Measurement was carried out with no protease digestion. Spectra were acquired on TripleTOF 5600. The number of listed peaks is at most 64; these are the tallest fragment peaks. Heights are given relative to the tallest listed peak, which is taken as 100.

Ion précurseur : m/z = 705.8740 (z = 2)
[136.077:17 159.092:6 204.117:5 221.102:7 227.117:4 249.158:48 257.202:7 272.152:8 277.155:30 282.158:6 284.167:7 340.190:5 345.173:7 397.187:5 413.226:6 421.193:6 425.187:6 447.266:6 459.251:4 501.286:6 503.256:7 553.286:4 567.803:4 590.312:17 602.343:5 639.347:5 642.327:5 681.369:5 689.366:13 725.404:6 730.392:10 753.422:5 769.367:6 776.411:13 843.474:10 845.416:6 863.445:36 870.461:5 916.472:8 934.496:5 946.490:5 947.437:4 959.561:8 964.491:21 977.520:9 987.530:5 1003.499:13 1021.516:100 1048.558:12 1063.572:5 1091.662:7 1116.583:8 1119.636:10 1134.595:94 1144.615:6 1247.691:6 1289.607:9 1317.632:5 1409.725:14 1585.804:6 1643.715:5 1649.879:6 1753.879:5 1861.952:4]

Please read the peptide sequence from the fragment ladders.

The neutral mass of the precursor (m/z 705.8740, 2+) is 1409.733 Da.

Take water plus a proton (19.018) as the start and read the y series from the C-terminus:
y(n) 590.312: +571.294 = an unresolved gap
y(n) 689.366: +99.054 = V
y(n) 776.411: +87.045 = S
y(n) 863.445: +87.034 = S
y(n) 964.491: +101.046 = T
y(n) 1021.516: +57.025 = G
y(n) 1134.595: +113.079 = L/I
y(n) 1247.691: +113.096 = L/I
Intact peptide (MH+) less the final y ion: 163.05 = Y

Reading from the N-terminal end, the b series starts at a proton (1.007):
b2 277.155: +276.148 = possibly L/I + Y
b4 447.266: +170.111 = possibly A + V, or G + L/I
b(n) 1119.636: +672.370 = an unresolved gap
Remainder from the last b ion to MH+ minus water: 273.09 = possibly S + W

b 1119.636 plus y 590.312 differs from the neutral mass plus two protons by 298.20 = an unresolved gap

Together the steps give YLLGTSSV[298.20 Da][273.09 Da], with each open stretch written as its mass. I and L are not distinguished.

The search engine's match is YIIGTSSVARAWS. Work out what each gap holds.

Gap 298.20 -> ARA (298.175)
Gap 273.09 -> WS (273.111)
Calculated mass 1409.730 Da; observed 1409.733 Da.

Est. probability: 99%
Fragment annotation: 136.077 immonium Y | 159.092 immonium W | 249.158 a2 | 277.155 b2 | 447.266 b4 | 567.803 y11++ | 590.312 y5 | 689.366 y6 | 776.411 y7 | 845.416 y8-H2O | 863.445 y8 | 946.490 y9-H2O | 964.491 y9 | 1003.499 y10-H2O | 1021.516 y10 | 1048.558 b10 | 1116.583 y11-H2O | 1119.636 b11 | 1134.595 y11 | 1247.691 y12